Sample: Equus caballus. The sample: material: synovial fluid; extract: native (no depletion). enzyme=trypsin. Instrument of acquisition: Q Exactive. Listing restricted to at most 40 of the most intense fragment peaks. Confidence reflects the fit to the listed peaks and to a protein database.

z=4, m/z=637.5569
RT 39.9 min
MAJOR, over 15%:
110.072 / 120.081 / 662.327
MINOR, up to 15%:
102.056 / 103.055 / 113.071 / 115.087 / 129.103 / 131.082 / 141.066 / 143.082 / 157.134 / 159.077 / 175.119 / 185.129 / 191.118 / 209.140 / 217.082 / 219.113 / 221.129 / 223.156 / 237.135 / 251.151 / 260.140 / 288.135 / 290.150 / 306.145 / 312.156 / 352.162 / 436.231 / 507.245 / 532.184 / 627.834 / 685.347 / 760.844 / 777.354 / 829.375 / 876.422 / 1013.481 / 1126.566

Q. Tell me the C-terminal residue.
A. Arginine (R)

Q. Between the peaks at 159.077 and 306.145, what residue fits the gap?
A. Here the gap is 147.068, a match for phenylalanine (F) with its residue mass of 147.068.

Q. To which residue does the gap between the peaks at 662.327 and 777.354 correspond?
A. Taking the difference yields 115.027, in agreement with aspartate (D), residue mass 115.027.

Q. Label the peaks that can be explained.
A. 175.119 y1 +R; 436.231 y3 +NF; 662.327 y5 +PE; 777.354 y6 +D; 876.422 y7 +V; 1013.481 y8 +H; 507.245 y8^2; 1126.566 y9 +L; 627.834 y10^2 +K; 685.347 y11^2 +D; 760.844 y12^2 +C[Trioxidation]; 829.375 y13^2 +H; 159.077 b2 +GT; 306.145 b3 +F; 141.066 b2-H2O; 288.135 b3-H2O; 131.082 a2; 115.087 internal AA-CO; 143.082 internal AA; 157.134 internal AL-CO; 185.129 internal AL; 191.118 internal FA-CO; 209.140 internal HV-CO; 217.082 internal SE; 219.113 internal FA; 223.156 internal LH-CO; 237.135 internal HV; 251.151 internal LH; 290.150 internal FAA; 312.156 internal VDP; 352.162 internal HVD; 532.184 internal HC[Trioxidation]DK; 102.056 immonium E; 110.072 immonium H; 120.081 immonium F

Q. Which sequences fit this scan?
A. GTFAALSELHC[Trioxidation]DKLHVDPENFR
How sure: 90%

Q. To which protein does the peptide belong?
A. Hemoglobin subunit beta (HBB, P02062), residues 83 to 104.

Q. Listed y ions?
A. y1, y3, y5, y6, y7, y8, y9, y10, y11, y12 and y13.